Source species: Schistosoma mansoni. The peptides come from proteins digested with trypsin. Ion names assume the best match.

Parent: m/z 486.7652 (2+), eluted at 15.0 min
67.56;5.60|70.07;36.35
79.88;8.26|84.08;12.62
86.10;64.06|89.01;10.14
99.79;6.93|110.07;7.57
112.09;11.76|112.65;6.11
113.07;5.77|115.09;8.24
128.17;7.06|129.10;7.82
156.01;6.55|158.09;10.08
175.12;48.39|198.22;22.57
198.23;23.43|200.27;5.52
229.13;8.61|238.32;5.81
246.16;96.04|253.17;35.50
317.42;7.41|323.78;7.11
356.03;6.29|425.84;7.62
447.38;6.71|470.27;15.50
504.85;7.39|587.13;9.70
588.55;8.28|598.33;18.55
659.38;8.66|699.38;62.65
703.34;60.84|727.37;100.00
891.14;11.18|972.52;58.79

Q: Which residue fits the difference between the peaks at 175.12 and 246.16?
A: A residue mass of 71.04, that of alanine (A), matches the observed gap of 71.04.

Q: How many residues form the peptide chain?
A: Length: 8 residues.

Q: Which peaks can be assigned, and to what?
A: 175.12 y1, 246.16 y2, 703.34 y6, 470.27 b4, 598.33 b5, 727.37 b6, 158.09 y1-NH3, 229.13 y2-NH3, 253.17 b2-NH3, 699.38 a6, 972.52 p, 86.10 L/I immonium, 112.09 R-NH3 immonium

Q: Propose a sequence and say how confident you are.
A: LRAEQEAR 99%

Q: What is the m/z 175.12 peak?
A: m/z 175.12 is labelled y1, which refers to the last residue (R), charge 1+.

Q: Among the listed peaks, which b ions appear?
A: b4, b5 and b6.